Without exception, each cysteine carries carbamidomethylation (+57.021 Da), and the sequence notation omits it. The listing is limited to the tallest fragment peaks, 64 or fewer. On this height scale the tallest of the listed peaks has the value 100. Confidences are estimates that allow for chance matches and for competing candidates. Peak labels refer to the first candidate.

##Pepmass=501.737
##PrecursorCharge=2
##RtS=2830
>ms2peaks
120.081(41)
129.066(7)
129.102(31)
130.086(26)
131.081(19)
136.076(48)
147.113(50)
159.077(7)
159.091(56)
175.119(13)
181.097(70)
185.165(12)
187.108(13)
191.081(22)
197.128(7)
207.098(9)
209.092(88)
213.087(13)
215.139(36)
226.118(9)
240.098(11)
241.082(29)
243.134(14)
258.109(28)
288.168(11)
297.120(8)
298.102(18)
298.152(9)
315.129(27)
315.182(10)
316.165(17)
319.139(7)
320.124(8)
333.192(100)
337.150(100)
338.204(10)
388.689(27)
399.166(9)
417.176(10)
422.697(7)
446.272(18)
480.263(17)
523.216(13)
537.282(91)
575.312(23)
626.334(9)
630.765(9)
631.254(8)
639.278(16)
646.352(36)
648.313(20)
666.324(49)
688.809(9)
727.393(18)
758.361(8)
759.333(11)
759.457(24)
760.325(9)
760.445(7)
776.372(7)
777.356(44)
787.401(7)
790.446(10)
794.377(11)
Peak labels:
y1	147.113
y2	333.192
y3	480.263
y4	537.282
y5	666.324
y6	794.377
b2	209.092
b3	337.150
b5	523.216
y1-H2O	129.102
y1-NH3	130.086
y2-H2O	315.182
y2-NH3	316.165
y5-H2O	648.313
y6-H2O	776.372
y6-NH3	777.356
y6-H2O 2+	388.689
b2-H2O	191.081
b3-H2O	319.139
b3-NH3	320.124
a2	181.097
int. PQ	226.118
int. QE-H2O	240.098
int. QE	258.109
int. QEG-H2O	297.120
int. QEG	315.129
Imm-F	120.081
Imm-W	159.091
Candidate sequences: {"(pyro)-QPQEGFWK": "near certain"}
Formula: C48H63N11O13
Calculated mass: 1001.4607 Da
Matched intensity: 65%
Bonds covered: 6 of 7
Protein: Serine-rich coiled-coil domain-containing protein 2 (CCSER2, Q9H7U1)
Protein positions: 586-593
Protein's organism: Homo sapiens
Precursor neutral mass: 1001.459 Da
Order not fixed by the main ion series: Q1-P2

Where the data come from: Species sampled: Homo sapiens. Enzyme used for proteolysis: trypsin. Fragmentation mode: HCD.